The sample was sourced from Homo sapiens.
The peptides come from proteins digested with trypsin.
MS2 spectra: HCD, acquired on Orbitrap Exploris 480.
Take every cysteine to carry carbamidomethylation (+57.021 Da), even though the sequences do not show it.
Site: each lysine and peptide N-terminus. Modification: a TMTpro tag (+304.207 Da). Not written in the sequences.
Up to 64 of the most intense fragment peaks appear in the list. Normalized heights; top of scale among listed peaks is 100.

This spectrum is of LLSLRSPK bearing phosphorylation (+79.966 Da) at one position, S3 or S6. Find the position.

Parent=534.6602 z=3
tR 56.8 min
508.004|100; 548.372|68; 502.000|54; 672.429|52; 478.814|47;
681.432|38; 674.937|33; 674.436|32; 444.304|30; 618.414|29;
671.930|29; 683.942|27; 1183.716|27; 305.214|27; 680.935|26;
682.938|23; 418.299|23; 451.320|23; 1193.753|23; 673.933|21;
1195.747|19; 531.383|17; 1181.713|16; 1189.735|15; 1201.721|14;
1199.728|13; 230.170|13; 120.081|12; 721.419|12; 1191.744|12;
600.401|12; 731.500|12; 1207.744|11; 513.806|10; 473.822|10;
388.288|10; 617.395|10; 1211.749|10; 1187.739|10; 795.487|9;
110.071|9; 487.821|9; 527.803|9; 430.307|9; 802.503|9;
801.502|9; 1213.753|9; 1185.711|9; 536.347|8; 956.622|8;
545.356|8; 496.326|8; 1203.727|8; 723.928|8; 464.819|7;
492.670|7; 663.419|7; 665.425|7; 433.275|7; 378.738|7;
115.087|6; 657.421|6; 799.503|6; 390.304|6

The modification lies on S6, hence LLSLRS(+79.97)PK. Localization to S6 is in line with b5^2 at 444.304, b3 at 618.414 and b4 at 731.500; localization to S3 is not.

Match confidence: almost certain, 99%
Matched peaks: 548.372 y2 | 502.000 p-H3PO4^3 | 478.814 b6-H3PO4^2 | 444.304 b5^2 | 618.414 b3 | 305.214 tag ion | 418.299 b1 | 451.320 y1 | 531.383 b2 | 600.401 b3-H2O | 731.500 b4 | 617.395 y3-H3PO4 | 527.803 b6^2 | 956.622 b6-H3PO4 | 390.304 a1